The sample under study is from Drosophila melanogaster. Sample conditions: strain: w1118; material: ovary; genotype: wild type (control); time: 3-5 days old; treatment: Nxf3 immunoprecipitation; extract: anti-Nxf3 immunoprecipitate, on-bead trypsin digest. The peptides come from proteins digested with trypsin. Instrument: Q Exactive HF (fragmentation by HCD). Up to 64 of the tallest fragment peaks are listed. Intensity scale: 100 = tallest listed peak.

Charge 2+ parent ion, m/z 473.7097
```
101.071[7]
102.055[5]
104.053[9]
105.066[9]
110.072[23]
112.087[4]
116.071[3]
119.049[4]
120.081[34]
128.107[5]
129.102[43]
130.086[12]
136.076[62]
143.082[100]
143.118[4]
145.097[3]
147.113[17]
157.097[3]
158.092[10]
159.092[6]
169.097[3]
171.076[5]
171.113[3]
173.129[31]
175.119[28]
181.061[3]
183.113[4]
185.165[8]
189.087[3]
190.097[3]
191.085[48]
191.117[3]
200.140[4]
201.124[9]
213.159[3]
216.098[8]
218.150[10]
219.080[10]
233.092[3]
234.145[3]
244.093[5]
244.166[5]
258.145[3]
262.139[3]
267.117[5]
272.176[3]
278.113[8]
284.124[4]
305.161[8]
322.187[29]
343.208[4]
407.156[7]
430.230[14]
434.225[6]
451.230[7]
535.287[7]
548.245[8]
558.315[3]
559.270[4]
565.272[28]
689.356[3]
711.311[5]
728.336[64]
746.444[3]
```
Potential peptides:
1. SMYNEFR (prob. 99%)
Modifications: none | Error: +3.6 ppm | Matched intensity: 49% | Bond coverage: 5 of 6 | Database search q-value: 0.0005 | Observed mass: 945.405 Da | Order taken from the database: S1-M2
Assignments: 728.336 y5, 136.076 imm(Y), 191.085 a2, 120.081 imm(F), 322.187 y2, 565.272 y4, 175.119 y1, 158.092 y1-NH3, 219.080 b2, 104.053 imm(M), 216.098 int. NE-CO, 278.113 int. YN, 305.161 y2-NH3, 548.245 y4-NH3, 451.230 y3, 407.156 int. YNE, 711.311 y5-NH3, 102.055 imm(E), 244.093 int. NE, 112.087 imm(R-NH3)